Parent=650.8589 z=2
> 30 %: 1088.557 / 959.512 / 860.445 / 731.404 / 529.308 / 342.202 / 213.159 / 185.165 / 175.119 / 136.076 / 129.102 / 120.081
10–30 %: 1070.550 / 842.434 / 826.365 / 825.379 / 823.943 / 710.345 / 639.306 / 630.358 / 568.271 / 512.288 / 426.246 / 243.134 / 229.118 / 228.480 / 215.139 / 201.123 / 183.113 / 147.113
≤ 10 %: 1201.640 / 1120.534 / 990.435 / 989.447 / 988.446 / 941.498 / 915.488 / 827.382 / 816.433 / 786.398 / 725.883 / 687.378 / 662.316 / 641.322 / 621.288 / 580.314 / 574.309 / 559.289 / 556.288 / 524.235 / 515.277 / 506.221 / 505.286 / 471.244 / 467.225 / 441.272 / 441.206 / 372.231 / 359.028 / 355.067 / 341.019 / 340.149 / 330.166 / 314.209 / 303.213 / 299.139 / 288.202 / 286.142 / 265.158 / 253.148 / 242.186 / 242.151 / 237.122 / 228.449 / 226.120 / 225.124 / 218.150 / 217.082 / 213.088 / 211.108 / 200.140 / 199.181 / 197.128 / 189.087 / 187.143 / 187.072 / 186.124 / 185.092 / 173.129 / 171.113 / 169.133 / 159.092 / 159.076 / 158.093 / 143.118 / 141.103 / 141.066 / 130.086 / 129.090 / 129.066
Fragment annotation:
y1	175.119
y2	288.202
y5	529.308
y6	630.358
y7	731.404
y8	860.445
y9	959.512
y10	1088.557
y11	1201.640
b2	213.159
b3	342.202
b4	441.272
y1-NH3	158.093
y5-NH3	512.288
y8-H2O	842.434
y9-H2O	941.498
y10-H2O	1070.550
a2	185.165
a3	314.209
internal SL-CO	173.129
internal SL-H2O	183.113
internal SL	201.123
internal EV-H2O	211.108
internal LE-CO	215.139
internal LE-H2O	225.124
internal EV	229.118
internal LE	243.134
internal VET	330.166
internal LEVE	471.244
Peptide call: VLEVETTPGSLR (near certain, 99%)
Elemental formula: C56H97N15O20
Observed mass: 1299.703 Da
Order not shown by the fragments: P8-S10
Probably co-isolated: LKEIQMSEYDAATYER [z=3] - b2 242.186, y3 467.225, y4 568.271, y5 639.306, y6 710.345

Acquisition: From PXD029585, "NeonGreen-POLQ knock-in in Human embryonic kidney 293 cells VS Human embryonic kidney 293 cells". Origin (species): Homo sapiens. Digestion: trypsin. These are HCD spectra acquired on Orbitrap Exploris 480.